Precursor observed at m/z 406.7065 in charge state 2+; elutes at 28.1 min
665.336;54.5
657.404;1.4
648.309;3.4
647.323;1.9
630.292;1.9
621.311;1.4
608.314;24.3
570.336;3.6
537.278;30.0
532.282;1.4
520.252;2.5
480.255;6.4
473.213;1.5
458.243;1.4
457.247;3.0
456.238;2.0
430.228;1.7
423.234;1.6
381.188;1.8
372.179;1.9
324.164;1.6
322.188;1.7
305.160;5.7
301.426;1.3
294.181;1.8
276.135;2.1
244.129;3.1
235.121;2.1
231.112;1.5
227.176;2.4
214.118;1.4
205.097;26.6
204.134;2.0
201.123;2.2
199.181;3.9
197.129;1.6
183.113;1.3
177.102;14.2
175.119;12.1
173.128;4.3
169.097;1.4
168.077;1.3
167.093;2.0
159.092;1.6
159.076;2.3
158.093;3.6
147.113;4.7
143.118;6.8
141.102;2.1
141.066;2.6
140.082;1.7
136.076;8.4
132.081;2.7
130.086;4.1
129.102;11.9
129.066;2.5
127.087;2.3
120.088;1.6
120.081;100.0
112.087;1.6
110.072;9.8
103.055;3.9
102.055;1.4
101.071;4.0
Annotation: y1 +R (175.119), y2 +F (322.188), y3 +T (423.234), y4 +G (480.255), y5 +G (537.278), y6 +A (608.314), y7 +G (665.336), b2 +FG (205.097), b3 +A (276.135), y1-NH3 (158.093), y2-NH3 (305.160), y5-NH3 (520.252), y7-H2O (647.323), y7-NH3 (648.309), y7-H2O²⁺ (324.164), b6-H2O (473.213), a2 (177.102), int GA-CO (101.071), int GA (129.066), int GT-H2O (141.066), int GT (159.076), Imm-R-NH3 (112.087), Imm-F (120.081)
Ranked matches:
- FGAGGTFR (confidence 99%)
Molecular formula: C37H53N11O10; Calculated mass: 811.3977 Da; Precursor error: +0.9 ppm; Matched intensity: 72%; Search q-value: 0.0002; From protein: Keratin, type I cytoskeletal 19 (A0A3Q2L5E0); Protein positions: 25-32; Protein's organism: Equus caballus; Order taken from the database: none

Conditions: Species sampled: Equus caballus. Recorded for this sample: material: embryo (conceptus). Digestion enzyme: trypsin. The fragmentation method was HCD, and the measurements were made on Q Exactive HF.